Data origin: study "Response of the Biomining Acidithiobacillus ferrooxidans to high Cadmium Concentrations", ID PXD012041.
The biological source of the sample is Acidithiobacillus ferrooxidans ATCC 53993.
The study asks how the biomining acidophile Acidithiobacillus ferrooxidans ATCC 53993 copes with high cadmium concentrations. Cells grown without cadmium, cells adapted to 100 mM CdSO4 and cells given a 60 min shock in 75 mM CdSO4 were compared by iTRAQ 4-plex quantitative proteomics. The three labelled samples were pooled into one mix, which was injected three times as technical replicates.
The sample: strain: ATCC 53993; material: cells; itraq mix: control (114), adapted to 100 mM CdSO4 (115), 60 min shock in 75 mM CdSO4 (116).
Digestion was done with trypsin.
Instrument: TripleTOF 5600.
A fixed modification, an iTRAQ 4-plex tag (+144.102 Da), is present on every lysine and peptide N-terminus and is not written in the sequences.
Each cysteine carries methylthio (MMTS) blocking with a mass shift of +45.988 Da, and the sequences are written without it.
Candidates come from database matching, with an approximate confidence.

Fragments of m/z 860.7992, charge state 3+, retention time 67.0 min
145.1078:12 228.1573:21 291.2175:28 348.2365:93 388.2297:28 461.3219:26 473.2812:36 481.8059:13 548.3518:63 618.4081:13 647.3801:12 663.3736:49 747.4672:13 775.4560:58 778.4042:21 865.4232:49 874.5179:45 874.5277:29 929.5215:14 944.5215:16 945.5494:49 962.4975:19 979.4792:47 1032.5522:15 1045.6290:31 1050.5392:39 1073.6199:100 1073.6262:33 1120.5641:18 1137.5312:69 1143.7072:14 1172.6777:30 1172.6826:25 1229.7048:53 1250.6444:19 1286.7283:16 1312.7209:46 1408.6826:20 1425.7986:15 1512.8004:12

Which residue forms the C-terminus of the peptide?
It is lysine (K).

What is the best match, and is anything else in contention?
TQKEVAQVGTISANSDDSIGK
Confidence in the match: 99%

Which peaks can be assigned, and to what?
145.1078 = cleaved tag | 291.2175 = y1+ | 348.2365 = y2+ | 388.2297 = b4++ | 461.3219 = y3+ | 473.2812 = b6++ | 548.3518 = y4+ | 618.4081 = a3+ | 663.3736 = y5+ | 775.4560 = b4+ | 778.4042 = y6+ | 865.4232 = y7+ | 874.5277 = b5+ | 945.5494 = b6+ | 979.4792 = y8+ | 1045.6290 = a7+ | 1050.5392 = y9+ | 1073.6199 = b7+ | 1137.5312 = y10+ | 1172.6826 = b8+ | 1229.7048 = b9+ | 1250.6444 = y11+ | 1312.7209 = b10-H2O+ | 1408.6826 = y13+

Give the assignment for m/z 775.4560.
m/z 775.4560, ion b4+, the first 4 residues (TQKE), charge 1+.

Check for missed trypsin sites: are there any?
The missed-cleavage count is 1, with no cut after K3.

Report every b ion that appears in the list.
b4, b5, b6, b7, b8 and b9.

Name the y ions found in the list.
y1, y2, y3, y4, y5, y6, y7, y8, y9, y10, y11 and y13.